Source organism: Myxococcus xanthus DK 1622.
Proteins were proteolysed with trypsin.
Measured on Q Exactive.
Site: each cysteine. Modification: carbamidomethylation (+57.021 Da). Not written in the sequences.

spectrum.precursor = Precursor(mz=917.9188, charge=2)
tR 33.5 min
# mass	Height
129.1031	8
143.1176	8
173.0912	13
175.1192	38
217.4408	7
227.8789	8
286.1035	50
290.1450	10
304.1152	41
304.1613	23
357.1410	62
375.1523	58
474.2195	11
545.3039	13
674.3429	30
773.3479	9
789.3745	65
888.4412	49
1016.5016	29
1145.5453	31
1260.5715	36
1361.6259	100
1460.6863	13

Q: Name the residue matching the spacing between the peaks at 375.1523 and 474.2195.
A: Subtraction gives 99.0672, which matches the residue mass of valine (V) (99.0684).

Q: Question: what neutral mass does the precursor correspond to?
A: 1833.823 Da, the result of (m/z minus 1.00728) times 2.

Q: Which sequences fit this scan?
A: SDTAVTDEQVN[Deamidated]EQLER - 0.99

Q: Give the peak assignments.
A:
1361.63,y11
789.37,y6
357.14,b4-H2O
375.15,b4
286.10,b3-H2O
888.44,y7
304.12,b3
175.12,y1
1260.57,y10
1145.55,y9
674.34,y5
1016.50,y8
304.16,y2
173.09,int(TA)
545.30,y4
1460.69,y12
474.22,b5

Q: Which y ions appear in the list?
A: y1, y2, y4, y5, y6, y7, y8, y9, y10, y11 and y12.

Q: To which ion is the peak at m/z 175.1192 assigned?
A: That peak, m/z 175.1192, is y1: the last residue (R), charge 1+.